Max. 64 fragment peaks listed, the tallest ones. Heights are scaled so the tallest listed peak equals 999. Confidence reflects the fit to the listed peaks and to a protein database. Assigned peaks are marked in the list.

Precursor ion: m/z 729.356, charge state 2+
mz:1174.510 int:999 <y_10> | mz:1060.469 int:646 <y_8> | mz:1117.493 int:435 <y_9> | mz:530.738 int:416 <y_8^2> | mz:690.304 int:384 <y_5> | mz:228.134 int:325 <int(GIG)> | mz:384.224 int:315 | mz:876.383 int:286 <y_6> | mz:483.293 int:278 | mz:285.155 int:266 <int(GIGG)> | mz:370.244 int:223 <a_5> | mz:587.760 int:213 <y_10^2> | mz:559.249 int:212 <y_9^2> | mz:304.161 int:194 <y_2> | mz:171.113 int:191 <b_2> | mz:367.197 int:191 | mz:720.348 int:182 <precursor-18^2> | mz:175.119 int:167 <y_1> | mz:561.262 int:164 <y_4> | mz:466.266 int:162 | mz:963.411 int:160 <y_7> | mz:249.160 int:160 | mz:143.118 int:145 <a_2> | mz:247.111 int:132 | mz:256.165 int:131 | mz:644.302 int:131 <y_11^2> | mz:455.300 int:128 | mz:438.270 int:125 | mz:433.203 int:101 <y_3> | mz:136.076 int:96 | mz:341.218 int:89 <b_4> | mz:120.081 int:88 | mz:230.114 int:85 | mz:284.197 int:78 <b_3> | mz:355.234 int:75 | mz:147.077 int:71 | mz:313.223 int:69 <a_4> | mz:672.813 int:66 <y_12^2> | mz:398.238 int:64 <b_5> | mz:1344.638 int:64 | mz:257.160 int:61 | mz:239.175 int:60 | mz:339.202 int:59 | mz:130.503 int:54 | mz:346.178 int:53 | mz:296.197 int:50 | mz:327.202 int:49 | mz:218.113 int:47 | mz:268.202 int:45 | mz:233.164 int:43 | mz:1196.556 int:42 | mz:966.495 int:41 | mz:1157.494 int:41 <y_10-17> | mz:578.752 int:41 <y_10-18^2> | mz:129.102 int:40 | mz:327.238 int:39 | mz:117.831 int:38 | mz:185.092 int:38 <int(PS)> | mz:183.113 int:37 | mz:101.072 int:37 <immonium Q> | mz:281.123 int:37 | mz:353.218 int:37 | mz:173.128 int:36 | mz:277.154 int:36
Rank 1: LGIGGPSWEQEER, probability 0.99
Calculated monoisotopic mass: 1456.6947 Da | Share of listed intensity explained: 68% | Neutral mass: 1456.697 Da

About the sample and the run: The protease used was trypsin. The fragmentation method was HCD, and the measurements were made on Q Exactive.